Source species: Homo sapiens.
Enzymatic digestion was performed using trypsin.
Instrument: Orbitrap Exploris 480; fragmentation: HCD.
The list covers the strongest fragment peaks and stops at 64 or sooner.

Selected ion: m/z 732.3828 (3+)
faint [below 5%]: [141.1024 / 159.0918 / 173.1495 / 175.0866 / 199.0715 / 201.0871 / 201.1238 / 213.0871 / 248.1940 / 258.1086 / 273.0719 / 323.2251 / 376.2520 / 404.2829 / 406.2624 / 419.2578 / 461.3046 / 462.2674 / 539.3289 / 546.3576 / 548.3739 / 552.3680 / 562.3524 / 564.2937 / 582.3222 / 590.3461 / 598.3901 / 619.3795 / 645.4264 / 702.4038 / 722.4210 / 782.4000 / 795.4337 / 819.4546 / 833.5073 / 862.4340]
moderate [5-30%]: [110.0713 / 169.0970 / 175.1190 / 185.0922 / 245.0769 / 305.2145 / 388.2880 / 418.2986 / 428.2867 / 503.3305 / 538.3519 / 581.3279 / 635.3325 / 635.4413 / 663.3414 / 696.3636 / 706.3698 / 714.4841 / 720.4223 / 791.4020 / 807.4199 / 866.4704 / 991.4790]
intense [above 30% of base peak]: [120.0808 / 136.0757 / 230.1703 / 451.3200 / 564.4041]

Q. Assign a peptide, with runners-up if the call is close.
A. {"(+304.21)-NYNVAFEETTFLSLSR": "99%"}

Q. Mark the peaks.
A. y(1) at 175.12; y(4) at 462.27; y(6) at 722.42; y(14)++ at 807.42; b(1) at 419.26; b(2) at 582.32; b(3) at 696.36; b(4) at 795.43; b(5) at 866.47; imm F at 120.08; imm Y at 136.08; intact tag at 305.21

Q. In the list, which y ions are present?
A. y1, y4, y6 and y14.